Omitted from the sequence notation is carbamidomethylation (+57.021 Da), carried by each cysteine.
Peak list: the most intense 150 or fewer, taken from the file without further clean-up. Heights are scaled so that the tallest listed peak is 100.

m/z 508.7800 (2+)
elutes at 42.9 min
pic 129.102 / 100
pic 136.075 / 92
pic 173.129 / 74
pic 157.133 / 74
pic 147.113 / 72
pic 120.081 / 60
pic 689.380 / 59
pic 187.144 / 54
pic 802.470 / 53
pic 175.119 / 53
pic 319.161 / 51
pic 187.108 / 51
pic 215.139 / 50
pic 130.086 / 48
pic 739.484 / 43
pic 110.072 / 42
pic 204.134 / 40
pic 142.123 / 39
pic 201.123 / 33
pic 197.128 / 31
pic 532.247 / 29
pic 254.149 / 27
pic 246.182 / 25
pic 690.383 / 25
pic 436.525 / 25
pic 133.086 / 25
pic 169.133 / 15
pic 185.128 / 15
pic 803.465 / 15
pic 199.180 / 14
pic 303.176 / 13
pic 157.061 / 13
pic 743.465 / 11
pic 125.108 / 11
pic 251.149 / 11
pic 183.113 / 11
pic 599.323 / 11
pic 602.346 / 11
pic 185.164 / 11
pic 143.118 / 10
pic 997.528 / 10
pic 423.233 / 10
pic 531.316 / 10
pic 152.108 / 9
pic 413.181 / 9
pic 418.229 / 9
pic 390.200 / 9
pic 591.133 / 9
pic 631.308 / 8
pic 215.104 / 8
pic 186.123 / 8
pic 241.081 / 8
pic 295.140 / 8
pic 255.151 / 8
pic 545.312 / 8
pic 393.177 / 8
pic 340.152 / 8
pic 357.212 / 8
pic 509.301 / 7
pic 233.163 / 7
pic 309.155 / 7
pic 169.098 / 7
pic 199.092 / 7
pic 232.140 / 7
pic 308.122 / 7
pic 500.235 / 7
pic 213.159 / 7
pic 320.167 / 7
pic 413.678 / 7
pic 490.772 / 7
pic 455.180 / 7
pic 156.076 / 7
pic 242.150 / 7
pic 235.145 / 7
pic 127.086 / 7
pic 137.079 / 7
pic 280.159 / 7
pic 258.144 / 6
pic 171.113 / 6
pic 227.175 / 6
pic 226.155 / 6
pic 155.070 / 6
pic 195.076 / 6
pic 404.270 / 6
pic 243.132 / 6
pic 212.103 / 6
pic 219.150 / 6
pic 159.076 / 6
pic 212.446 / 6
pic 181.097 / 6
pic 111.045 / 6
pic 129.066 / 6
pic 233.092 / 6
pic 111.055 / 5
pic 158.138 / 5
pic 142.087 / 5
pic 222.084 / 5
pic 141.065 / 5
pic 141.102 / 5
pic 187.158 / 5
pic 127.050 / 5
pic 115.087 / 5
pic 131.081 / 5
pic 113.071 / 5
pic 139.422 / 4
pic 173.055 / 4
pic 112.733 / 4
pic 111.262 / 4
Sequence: N[Deamidated]VISALVDGK, 90%
Formula: C44H77N11O16 | Precursor error: -9.4 ppm | Intensity explained: 29%
Explained peaks:
129.10	y1-H2O
147.11	y1
689.38	y7
802.47	y8
319.16	y3
187.11	a2
130.09	y1-NH3
204.13	y2
690.38	y7 isotope
602.35	y6
531.32	y5
418.23	y4
215.10	b2
186.12	y2-H2O
320.17	y3 isotope

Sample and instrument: The sample was taken from Homo sapiens. MS/MS fragmentation: HCD.